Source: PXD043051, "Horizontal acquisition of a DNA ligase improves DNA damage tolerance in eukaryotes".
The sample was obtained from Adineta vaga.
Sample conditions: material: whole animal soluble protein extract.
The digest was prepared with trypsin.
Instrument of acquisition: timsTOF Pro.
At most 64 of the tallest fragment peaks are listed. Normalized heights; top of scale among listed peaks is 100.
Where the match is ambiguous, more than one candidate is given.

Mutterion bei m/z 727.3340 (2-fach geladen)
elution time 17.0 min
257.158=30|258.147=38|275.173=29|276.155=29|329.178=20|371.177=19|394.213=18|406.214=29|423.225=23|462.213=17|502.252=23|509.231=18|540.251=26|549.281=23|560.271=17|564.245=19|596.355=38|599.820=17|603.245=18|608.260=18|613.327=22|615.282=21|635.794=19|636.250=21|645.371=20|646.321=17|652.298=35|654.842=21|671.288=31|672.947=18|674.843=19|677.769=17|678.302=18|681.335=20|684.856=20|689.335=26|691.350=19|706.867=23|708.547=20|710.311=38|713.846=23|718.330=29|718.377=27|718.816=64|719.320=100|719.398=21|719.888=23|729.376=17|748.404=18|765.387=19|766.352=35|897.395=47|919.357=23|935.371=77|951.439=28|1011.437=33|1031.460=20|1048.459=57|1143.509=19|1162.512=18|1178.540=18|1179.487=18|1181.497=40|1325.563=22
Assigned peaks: 275.17 [y2], 406.21 [y3], 766.35 [y6], 897.40 [y7], 1011.44 [y8], 1325.56 [y11], 935.37 [b8], 1048.46 [b9], 1179.49 [b10], 257.16 [y2-H2O], 258.15 [y2-NH3], 540.25 [b5-NH3], 671.29 [b6-NH3], 718.33 [parent-H2O²⁺], 718.82 [parent-NH3²⁺], 719.32 [parent-NH3²⁺ iso1]
Putative peptide: KANENMSC(+57.02)LMQK
P(correct): 0.99
Alternative assignments: n/a
Modifications: carbamidomethylation on C8
Mass error: +0.8 ppm
Bonds covered: 7 of 11
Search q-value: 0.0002
Residues whose order the peaks leave open: A2-E4, S7-C8, Q11-K12